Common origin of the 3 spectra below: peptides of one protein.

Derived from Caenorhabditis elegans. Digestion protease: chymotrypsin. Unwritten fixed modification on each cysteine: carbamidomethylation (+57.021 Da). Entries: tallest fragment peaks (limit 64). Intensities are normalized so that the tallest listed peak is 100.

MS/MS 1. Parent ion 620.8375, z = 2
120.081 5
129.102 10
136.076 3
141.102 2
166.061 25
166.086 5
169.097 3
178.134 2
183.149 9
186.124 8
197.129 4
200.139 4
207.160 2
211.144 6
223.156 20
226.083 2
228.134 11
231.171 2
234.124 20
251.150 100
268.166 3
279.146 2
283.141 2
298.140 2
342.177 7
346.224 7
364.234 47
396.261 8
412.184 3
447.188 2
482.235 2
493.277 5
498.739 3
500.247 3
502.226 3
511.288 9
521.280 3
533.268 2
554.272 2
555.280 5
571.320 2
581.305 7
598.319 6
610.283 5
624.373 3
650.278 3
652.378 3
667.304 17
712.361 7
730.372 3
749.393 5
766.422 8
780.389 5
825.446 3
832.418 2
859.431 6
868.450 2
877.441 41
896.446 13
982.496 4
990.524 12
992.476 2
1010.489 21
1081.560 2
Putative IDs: {"IHLPIGKDSNF": "99%"}
Fragment ions: imm F 120.081; y1 166.086; LP-CO internal 183.149; GK internal 186.124; LP internal 211.144; a2 223.156; b2 251.150; PIG internal 268.166; b3-H2O 346.224; b3 364.234; PIGK internal 396.261; PIGKD internal 511.288; PIGKDS internal 598.319; y5 610.283; y6-NH3 650.278; y6 667.304; y7 780.389; y8-H2O 859.431; y8 877.441; y9 990.524

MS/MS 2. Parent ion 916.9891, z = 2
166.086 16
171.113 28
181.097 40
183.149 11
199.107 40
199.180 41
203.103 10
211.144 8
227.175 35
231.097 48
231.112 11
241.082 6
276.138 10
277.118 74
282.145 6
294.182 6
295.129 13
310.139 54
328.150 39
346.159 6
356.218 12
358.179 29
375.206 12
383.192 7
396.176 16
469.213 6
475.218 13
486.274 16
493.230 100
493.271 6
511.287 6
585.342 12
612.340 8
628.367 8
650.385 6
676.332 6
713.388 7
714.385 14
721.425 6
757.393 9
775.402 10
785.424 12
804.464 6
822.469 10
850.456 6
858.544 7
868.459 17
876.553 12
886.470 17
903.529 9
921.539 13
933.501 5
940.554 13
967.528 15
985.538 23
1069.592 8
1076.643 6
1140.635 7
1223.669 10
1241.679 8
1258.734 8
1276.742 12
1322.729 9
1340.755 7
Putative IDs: {"LLEPIM[Oxidation]KVEATVPTEF": "99%"}
Fragment ions: y1 166.086; a2 199.180; b2 227.175; y2-H2O 277.118; y2 295.129; PTE-H2O internal 310.139; PTE internal 328.150; b3 356.218; PIM[Oxidation] internal 358.179; M[Oxidation]KV internal 375.206; y3 396.176; y4-H2O 475.218; PIM[Oxidation]K internal 486.274; y4 493.230; PIM[Oxidation]KV internal 585.342; b11-H2O++ 612.340; b6 713.388; PIM[Oxidation]KVE internal 714.385; b8-CH4SO 876.553; b8 940.554; b9 1069.592; b10 1140.635; b11-H2O 1223.669; b11 1241.679; b12-H2O 1322.729; b12 1340.755

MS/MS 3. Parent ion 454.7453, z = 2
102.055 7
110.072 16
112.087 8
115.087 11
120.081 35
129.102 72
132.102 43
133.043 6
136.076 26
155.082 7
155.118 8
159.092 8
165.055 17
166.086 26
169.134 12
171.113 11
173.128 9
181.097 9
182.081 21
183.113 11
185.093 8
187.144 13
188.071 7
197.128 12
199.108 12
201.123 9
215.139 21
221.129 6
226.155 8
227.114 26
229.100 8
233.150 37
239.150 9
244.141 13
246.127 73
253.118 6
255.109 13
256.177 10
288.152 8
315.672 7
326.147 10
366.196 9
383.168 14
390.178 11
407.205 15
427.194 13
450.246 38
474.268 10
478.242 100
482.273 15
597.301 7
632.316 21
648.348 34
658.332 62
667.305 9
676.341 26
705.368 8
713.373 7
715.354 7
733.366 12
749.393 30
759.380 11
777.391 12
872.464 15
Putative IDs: {"SRYAPTTL": "99%"}
Fragment ions: imm R-NH3 112.087; y1 132.102; imm Y 136.076; y2-H2O 215.139; b2-NH3 227.114; y2 233.150; b2 244.141; b5++ 288.152; b3-NH3 390.178; b3 407.205; a4 450.246; b4 478.242; a6 648.348; b6-H2O 658.332; b6 676.341; a7 749.393; b7-H2O 759.380; b7 777.391

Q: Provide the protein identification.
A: Elongation factor G, mitochondrial (gfm-1, Q9XV52).

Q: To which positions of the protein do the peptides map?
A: IHLPIGKDSNF (199-209), LLEPIMKVEATVPTEF (642-657), SRYAPTTL (715-722).

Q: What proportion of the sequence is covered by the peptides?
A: Out of 750 residues, 35; that is 5%.